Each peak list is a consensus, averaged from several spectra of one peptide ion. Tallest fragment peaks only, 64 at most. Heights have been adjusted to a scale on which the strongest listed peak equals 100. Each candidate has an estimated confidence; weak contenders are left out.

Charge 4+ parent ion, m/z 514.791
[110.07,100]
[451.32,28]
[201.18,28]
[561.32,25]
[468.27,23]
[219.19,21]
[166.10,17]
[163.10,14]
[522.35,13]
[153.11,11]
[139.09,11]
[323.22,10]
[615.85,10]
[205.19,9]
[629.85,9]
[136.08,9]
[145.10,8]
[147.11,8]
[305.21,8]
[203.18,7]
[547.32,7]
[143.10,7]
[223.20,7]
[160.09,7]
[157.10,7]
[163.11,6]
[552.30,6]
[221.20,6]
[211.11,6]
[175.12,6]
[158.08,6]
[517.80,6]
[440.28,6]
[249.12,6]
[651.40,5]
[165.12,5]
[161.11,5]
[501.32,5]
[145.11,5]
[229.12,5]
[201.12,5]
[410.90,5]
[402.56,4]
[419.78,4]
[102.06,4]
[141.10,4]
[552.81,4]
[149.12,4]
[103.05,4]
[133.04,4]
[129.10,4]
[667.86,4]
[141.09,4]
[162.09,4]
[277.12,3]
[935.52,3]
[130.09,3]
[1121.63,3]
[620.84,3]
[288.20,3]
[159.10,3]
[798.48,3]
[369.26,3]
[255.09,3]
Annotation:
- 451.32: y1 +K(+304.21)
- 522.35: y2 +A
- 651.40: y3 +E
- 468.27: b1 +(+304.21)-Y
- 935.52: b5
- 517.80: b6^2+ +V
- 1121.63: b7 +S
- 561.32: b7^2+
- 629.85: b8^2+ +H
- 552.81: b7-17^2+
- 620.84: b8-18^2+
- 440.28: a1
- 249.12: int FE-28
- 277.12: int FE
- 102.06: imm E
- 110.07: imm H
- 136.08: imm Y
- 305.21: whole tag
Proposed peptides: {"(+304.21)-YVRPDVSHFEAK(+304.21)": "99%"}
Mods: an iTRAQ 8-plex tag on the N-terminus and an iTRAQ 8-plex tag on K12; Matched intensity: 45%; Cleavages seen: 8 of 11; Protein: Ribosome rescue factor SmrB (smrB, P0A8B2); Residues: 74-85; Order not shown by the fragments: V2-D5

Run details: Material from Escherichia coli was analysed. Which fragmentation method? HCD.